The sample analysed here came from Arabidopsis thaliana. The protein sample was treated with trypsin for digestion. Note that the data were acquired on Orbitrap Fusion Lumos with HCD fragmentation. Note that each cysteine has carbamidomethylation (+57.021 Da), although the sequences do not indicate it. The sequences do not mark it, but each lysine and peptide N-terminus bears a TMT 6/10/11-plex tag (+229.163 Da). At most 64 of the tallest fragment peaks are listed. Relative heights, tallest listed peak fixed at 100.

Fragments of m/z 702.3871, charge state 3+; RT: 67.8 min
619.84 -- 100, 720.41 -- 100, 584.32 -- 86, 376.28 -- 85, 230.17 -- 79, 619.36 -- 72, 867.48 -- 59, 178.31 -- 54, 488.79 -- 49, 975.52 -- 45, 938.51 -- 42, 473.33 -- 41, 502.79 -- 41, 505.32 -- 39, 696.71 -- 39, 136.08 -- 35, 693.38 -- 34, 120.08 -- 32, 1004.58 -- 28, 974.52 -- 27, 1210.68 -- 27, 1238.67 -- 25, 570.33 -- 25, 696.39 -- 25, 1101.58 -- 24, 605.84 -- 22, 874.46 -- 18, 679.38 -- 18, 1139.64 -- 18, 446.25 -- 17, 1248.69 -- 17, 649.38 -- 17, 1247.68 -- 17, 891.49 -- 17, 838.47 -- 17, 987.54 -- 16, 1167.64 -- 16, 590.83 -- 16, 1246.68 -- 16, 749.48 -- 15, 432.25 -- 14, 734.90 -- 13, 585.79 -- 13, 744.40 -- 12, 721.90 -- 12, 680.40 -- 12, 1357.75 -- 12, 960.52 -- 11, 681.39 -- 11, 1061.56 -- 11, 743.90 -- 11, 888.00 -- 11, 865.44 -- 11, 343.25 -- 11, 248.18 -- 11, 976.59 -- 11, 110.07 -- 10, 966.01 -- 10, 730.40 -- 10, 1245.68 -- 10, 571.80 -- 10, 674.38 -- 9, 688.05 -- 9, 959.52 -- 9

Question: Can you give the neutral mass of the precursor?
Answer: The expression (m/z − 1.00728) × 3 evaluates to 2104.139 Da.

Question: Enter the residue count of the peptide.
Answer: 14 residues in total.

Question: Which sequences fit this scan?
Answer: YRPSGTIYAFTNEK
Assignment confidence: high, 99%

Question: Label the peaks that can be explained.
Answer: imm(F) = 120.08, imm(Y) = 136.08, tag ion = 230.17, y1 = 376.28, b6(2+) = 446.25, b7(2+) = 502.79, y2 = 505.32, b8(2+) = 584.32, y3 = 619.36, b9(2+) = 619.84, b10(2+) = 693.38, prec-H2O(3+) = 696.39, prec-NH3(3+) = 696.71, y4 = 720.41, b11-H2O(2+) = 734.90, b11(2+) = 743.90, b11(2+) isotope = 744.40, b13(2+) = 865.44, y5 = 867.48, b6-NH3 = 874.46, b6 = 891.49, y6 = 938.51, a7 = 976.59, b7-NH3 = 987.54, b7 = 1004.58, y7 = 1101.58, a8 = 1139.64, b8 = 1167.64, a9 = 1210.68, b9 = 1238.67

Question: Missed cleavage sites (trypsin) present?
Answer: None were missed.

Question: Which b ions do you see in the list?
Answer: b6, b7, b8, b9, b10, b11 and b13.

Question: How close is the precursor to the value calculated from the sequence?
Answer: We calculate m/z 702.3859, so the error is +1.7 ppm.

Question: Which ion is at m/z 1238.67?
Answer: Ion: b9. m/z: 1238.67. Corresponds to the first 9 residues (YRPSGTIYA), charge 1+.